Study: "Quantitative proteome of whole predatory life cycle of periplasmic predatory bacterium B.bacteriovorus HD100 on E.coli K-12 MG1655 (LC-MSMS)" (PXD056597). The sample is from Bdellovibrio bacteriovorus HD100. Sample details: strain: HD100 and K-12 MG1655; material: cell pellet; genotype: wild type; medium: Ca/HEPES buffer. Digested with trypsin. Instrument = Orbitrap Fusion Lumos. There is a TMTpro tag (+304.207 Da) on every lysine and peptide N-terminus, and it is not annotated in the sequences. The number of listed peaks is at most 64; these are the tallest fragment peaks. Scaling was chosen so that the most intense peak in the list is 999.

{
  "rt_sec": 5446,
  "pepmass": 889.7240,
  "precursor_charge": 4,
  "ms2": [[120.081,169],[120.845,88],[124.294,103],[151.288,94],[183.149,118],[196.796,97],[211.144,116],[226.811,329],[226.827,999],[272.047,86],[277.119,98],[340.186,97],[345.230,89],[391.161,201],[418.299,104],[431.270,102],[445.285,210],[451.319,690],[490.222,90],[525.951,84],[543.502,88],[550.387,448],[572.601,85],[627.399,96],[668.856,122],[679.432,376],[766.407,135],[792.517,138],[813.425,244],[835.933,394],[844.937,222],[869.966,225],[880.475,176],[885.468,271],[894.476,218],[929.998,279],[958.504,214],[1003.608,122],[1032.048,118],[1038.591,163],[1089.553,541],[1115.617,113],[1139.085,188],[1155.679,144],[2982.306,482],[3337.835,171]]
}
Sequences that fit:
- IITGFMAPSHGNASVAGFDVFENPLEVK (99%)
PTMs: only the fixed ones | Theoretical neutral mass: 3554.8729 Da | Mass error: -1.7 ppm | Intensity explained: 58% | Cleavages seen: 15 of 27 | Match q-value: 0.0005 | Protein: ATP-binding protein of ABC transporter (gldA, Q6MP43) | Protein positions: 46-73 | Observed mass: 3554.867 Da
What each peak is:
120.08 imm. F
183.15 int. PL-CO
211.14 int. PL
277.12 int. FE
340.19 int. PLE
391.16 int. FEN
418.30 b1+
445.29 y5++
451.32 y1+
550.39 y2+
679.43 y3+
792.52 y4+
835.93 b14-H2O++
844.94 b14++
885.47 precursor-NH3++++
894.48 b15++
930.00 b16++
958.50 b17++
1003.61 y6+
1032.05 b18++
1038.59 b7+
1089.55 b19++
1115.62 y7-NH3+
1139.09 b20++